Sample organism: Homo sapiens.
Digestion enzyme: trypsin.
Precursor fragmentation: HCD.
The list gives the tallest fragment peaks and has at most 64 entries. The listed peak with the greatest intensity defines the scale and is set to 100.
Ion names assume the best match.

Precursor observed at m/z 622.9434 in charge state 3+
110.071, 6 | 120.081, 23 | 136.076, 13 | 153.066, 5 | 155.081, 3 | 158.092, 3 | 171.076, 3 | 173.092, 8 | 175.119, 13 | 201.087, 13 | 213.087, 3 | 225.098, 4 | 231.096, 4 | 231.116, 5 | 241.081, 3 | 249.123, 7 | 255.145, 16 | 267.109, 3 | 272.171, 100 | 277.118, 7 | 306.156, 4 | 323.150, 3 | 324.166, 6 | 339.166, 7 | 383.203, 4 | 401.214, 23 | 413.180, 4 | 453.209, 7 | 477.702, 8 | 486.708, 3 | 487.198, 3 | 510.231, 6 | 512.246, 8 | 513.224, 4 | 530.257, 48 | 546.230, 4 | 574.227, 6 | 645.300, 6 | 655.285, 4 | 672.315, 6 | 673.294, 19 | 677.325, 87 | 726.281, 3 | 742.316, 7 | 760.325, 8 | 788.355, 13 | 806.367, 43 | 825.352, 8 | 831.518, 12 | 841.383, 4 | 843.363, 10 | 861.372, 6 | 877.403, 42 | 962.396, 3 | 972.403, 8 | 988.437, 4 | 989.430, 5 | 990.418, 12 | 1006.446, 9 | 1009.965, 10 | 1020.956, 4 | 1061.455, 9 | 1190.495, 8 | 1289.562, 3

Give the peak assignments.
175.12 y1+ +R
272.17 y2+ +P
401.21 y3+ +E
530.26 y4+ +E
677.33 y5+ +F
339.17 y5++
806.37 y6+ +E
877.40 y7+ +A
1006.45 y8+ +E
324.17 b3+ +VSH
453.21 b4+ +Q[Deamidated]
510.23 b5+ +G
673.29 b6+ +Y
760.33 b7+ +S
861.37 b8+ +T
990.42 b9+ +E
1061.46 b10+ +A
1190.50 b11+ +E
158.09 y1-NH3+
255.15 y2-NH3+
383.20 y3-H2O+
512.25 y4-H2O+
788.36 y6-H2O+
988.44 y8-H2O+
306.16 b3-H2O+
655.29 b6-H2O+
742.32 b7-H2O+
843.36 b8-H2O+
972.40 b9-H2O+
486.71 b9-H2O++
487.20 b9-NH3++
645.30 a6+
173.09 EA-CO internal
201.09 EA internal
213.09 TE-H2O internal
225.10 SH internal
231.10 TE internal
249.12 EF-CO internal
267.11 HQ[Deamidated] internal
277.12 EF internal
110.07 imm. H
120.08 imm. F
136.08 imm. Y

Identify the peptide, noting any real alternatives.
VSHQ[Deamidated]GYSTEAEFEEPR [secure]

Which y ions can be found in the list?
y1, y2, y3, y4, y5, y6, y7 and y8.

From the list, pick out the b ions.
b3, b4, b5, b6, b7, b8, b9, b10 and b11.

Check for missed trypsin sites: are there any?
No site was missed.